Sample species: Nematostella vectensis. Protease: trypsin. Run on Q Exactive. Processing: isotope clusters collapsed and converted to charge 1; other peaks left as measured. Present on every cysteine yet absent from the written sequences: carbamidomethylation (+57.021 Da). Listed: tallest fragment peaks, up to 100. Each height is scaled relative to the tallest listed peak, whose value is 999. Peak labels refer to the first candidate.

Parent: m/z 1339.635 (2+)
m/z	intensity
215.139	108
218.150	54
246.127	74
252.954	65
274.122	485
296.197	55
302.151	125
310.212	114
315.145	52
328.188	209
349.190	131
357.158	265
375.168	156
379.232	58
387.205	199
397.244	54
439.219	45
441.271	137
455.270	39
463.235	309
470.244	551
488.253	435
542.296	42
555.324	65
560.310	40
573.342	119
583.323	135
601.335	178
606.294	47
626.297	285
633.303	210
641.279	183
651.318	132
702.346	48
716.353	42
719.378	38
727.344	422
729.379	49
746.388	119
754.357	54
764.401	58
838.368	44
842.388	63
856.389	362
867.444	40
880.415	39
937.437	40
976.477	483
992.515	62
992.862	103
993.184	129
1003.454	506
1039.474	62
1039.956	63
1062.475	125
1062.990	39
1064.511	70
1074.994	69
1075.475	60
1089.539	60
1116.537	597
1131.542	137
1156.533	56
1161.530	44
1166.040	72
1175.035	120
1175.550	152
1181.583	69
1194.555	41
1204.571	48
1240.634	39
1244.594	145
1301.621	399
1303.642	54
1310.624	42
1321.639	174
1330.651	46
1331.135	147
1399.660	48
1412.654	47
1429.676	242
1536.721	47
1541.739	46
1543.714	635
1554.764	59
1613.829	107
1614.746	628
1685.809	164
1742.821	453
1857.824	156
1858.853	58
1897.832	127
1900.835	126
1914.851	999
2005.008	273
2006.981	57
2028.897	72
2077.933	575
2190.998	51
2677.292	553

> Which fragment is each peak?
y2 +AK 218.150, y3 +M 349.190, y4 +N 463.235, y5 +Y 626.297, y6 +T 727.344, y7 +E 856.389, y8 +F 1003.454, y9 +L 1116.537, y10 +Q 1244.594, y11 +G 1301.621, y12 +Q 1429.676, y13 +N 1543.714, y14 +A 1614.746, y15 +A 1685.809, y16 +G 1742.821, y17 +D 1857.824, y18 +G 1914.851, y19 +Y 2077.933, y19++ 1039.474, y20 +L 2190.998, b2 +IC 274.122, b3 +L 387.205, b4 +T 488.253, b5 +L 601.335, b6 +Y 764.401, b10 1064.511, y7-H2O 838.368, y12-NH3 1412.654, y18-NH3 1897.832, y22-NH3++ 1194.555, b4-H2O 470.244, b5-H2O 583.323, b6-H2O 746.388, a2 246.127, a5 573.342, p-NH3++ 1331.135, int(LT) 215.139, int(CLT-H2O) 357.158, int(CLT) 375.168

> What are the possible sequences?
ICLTLYGDGAANQGQLFETYNMAK (very high)

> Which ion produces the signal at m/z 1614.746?
m/z 1614.746 is due to y14, that is, the last 14 residues (ANQGQLFETYNMAK), charge 1+.

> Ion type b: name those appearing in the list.
b2, b3, b4, b5, b6 and b10.

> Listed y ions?
y2, y3, y4, y5, y6, y7, y8, y9, y10, y11, y12, y13, y14, y15, y16, y17, y18, y19 and y20.

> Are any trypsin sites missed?
No site was missed.